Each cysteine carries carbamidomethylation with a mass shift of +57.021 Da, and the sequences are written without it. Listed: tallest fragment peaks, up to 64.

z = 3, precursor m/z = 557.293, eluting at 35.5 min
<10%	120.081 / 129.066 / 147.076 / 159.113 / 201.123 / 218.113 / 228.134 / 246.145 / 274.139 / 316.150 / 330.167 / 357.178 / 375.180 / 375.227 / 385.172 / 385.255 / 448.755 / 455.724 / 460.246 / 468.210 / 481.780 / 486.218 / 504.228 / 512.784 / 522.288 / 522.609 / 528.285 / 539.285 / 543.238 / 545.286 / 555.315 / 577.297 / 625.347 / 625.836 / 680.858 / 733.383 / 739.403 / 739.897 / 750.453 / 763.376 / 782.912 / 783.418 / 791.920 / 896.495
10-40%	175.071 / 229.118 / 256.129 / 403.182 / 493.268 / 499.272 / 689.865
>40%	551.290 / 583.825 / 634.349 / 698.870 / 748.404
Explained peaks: y3 at 385.255 | y6 2+ at 375.227 | y8 2+ at 481.780 | y9 2+ at 555.315 | y10 2+ at 583.825 | y11 2+ at 634.349 | y12 2+ at 698.870 | y13 2+ at 748.404 | y13 3+ at 499.272 | y14 2+ at 791.920 | y14 3+ at 528.285 | b2 at 175.071 | b3 at 274.139 | b4 at 403.182 | b5 at 504.228 | y11-H2O 2+ at 625.347 | y11-NH3 2+ at 625.836 | y12-H2O 2+ at 689.865 | y13-H2O 2+ at 739.403 | y13-NH3 2+ at 739.897 | y14-H2O 2+ at 782.912 | b3-H2O at 256.129 | b4-H2O at 385.172 | b5-H2O at 486.218 | b6-H2O at 543.238 | a2 at 147.076 | a3 at 246.145 | p-H2O 3+ at 551.290 | int(VE-CO) at 201.123 | int(IN) at 228.134 | int(VE) at 229.118 | int(SVE) at 316.150 | int(VET) at 330.167 | F immonium at 120.081
Best match: SSVETGFNVINHPIR
Posterior probability: 99%
Calculated monoisotopic mass: 1668.8584 Da
Explained intensity: 90%
Cleavages seen: 9 of 14
Precursor neutral mass: 1668.857 Da

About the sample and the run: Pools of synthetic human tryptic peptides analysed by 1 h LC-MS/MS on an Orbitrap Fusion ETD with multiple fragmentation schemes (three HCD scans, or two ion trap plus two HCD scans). The sample: run type: standard. Fragmentation used: HCD. Source: synthetic peptides.